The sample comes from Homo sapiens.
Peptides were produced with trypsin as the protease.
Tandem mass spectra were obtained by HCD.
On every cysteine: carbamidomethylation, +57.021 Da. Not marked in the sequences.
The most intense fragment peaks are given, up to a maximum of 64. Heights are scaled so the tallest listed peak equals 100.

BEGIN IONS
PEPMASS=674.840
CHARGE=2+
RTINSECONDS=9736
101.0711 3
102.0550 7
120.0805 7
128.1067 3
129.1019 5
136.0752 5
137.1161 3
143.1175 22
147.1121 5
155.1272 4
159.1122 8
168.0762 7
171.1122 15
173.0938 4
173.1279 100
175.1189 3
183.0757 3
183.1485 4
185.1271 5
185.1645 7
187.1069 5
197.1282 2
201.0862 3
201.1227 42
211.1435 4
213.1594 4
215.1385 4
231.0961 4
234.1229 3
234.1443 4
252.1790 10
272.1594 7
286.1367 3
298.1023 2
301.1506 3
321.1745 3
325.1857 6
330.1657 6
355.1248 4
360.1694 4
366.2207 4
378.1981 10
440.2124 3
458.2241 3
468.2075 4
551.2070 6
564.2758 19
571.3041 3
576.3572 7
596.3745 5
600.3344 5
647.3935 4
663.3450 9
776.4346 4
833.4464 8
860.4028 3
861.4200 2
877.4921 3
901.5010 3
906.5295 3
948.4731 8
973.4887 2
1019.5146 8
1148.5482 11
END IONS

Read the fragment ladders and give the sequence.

A precursor at m/z 674.840 with charge 2+ means a neutral mass of 1347.665 Da.

y ladder from the C-terminus, baseline water + proton = 19.018:
y1 147.1121: +128.0943 = K
y2 234.1443: +87.0322 = S
y3 321.1745: +87.0302 = S
y4 378.1981: +57.0236 = G
y5 564.2758: +186.0777 = W
y6 663.3450: +99.0692 = V
y7 776.4346: +113.0896 = L/I
y8 833.4464: +57.0118 = G
y9 948.4731: +115.0267 = D
y10 1019.5146: +71.0415 = A
y11 1148.5482: +129.0336 = a mass that would fit E
From the final y ion to the full peptide (MH+): 200.12 = perhaps L/I + S, or T + V (order unknown)

b series, read from the N-terminus, starting from a proton (1.007):
b2 201.1227: +200.1154 = perhaps L/I + S, or T + V (order unknown)
b3 330.1657: +129.0430 = a mass that would fit E

From these steps alone: <gap 200.1154><gap 129.0430>ADGLVWGSSK. Mass does not tell L from I, so L stands for either.

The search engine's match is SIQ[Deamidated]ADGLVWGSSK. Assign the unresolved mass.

SI weighs 200.116, for the gap of 200.1154.
Q[Deamidated] weighs 129.043, for the gap of 129.0430.
Total: 1347.667 Da calculated, 1347.665 Da from the precursor.

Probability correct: 0.99
Interpreted peaks:
* 129.10 = y1-H2O
* 143.12 = int. GL-CO
* 147.11 = y1
* 171.11 = int. GL
* 173.13 = a2
* 185.16 = int. LV-CO
* 201.09 = int. Q[Deamidated]A
* 201.12 = b2
* 213.16 = int. LV
* 234.14 = y2
* 286.14 = int. DGL
* 321.17 = y3
* 330.17 = b3
* 378.20 = y4
* 564.28 = y5
* 663.35 = y6
* 776.43 = y7
* 833.45 = y8
* 948.47 = y9
* 1019.51 = y10
* 1148.55 = y11